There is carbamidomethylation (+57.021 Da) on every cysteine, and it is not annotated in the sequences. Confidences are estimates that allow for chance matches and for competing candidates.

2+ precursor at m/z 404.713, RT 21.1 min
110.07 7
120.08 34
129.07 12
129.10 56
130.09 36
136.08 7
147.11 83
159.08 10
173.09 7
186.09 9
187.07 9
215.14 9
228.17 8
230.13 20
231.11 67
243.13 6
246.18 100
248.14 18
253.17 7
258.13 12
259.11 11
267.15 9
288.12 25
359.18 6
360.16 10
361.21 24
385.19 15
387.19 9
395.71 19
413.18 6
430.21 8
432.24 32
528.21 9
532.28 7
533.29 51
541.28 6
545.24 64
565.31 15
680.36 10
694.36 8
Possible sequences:
- QFTADVK | 0.99
Modifications: none
Chemical formula: C36H57N9O12
Cleavages seen: 6 of 6
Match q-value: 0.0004
Organism: Mus musculus
Neutral mass: 807.411 Da
Fragment ions: {"y2": 246.18, "y1": 147.11, "b5-H2O": 545.24, "y1-H2O": 129.10, "y5": 533.29, "y1-NH3": 130.09, "immonium F": 120.08, "y4": 432.24, "internal-TAD": 288.12, "y3": 361.21, "p-H2O²⁺": 395.71, "a2": 248.14, "b2-H2O": 258.13, "b2-NH3": 259.11, "y6": 680.36, "b3-NH3": 360.16, "internal-AD-CO": 159.08, "internal-TADV": 387.19, "y5²⁺": 267.15, "internal-AD": 187.07, "b4-H2O": 430.21, "y2-H2O": 228.17, "internal-TA": 173.09}

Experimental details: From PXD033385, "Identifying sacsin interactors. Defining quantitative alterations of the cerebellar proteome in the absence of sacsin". Species in the dataset: Homo sapiens and Mus musculus. The sample: strain: C57BL/6; material: cerebellum; genotype: Sacs knockout; extract: whole tissue lysate (8 M urea); method: Orbitrap Exploris 480. Digestion protease: trypsin. Peptide fragmentation: HCD.